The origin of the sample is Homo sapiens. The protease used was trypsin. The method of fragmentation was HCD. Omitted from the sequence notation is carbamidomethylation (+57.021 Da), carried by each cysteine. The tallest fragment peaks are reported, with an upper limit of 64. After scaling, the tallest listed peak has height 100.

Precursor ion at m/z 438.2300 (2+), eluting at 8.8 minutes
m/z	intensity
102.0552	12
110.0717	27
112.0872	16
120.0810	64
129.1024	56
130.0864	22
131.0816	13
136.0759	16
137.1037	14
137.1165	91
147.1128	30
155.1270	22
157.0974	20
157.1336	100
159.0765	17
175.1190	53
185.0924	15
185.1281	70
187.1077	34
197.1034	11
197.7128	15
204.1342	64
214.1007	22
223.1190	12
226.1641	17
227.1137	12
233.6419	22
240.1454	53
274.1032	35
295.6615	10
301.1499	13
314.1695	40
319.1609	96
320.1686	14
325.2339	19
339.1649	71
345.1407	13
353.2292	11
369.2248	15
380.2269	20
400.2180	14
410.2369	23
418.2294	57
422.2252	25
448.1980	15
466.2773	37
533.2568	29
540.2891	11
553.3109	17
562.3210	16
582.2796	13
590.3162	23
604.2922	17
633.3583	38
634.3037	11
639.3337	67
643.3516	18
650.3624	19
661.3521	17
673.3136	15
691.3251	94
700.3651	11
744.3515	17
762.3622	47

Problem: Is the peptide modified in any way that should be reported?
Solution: Yes. Mods: deamidation on N7.

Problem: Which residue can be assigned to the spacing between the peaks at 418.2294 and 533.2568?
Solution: Observed difference: 115.0274. Matching residue: aspartate (D). Residue mass: 115.0269.

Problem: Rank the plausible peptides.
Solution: LASADVN[Deamidated]GK [highly likely]

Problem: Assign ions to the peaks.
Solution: 157.1336 a2, 319.1609 y3, 691.3251 y7, 185.1281 b2, 204.1342 y2, 418.2294 y4, 129.1024 y1-H2O, 762.3622 y8, 274.1032 SAD internal, 187.1077 y2-NH3, 147.1128 y1, 533.2568 y5, 130.0864 y1-NH3, 604.2922 y6, 744.3515 y8-H2O, 673.3136 y7-H2O, 400.2180 y4-H2O, 301.1499 y3-H2O, 345.1407 ASAD internal

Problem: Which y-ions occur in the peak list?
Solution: y1, y2, y3, y4, y5, y6, y7 and y8.

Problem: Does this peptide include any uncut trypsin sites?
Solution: Zero missed sites.

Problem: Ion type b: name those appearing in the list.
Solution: b2.

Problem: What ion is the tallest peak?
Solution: What appears at m/z 157.1336 is a2, namely the first 2 residues (LA), charge 1+, minus CO.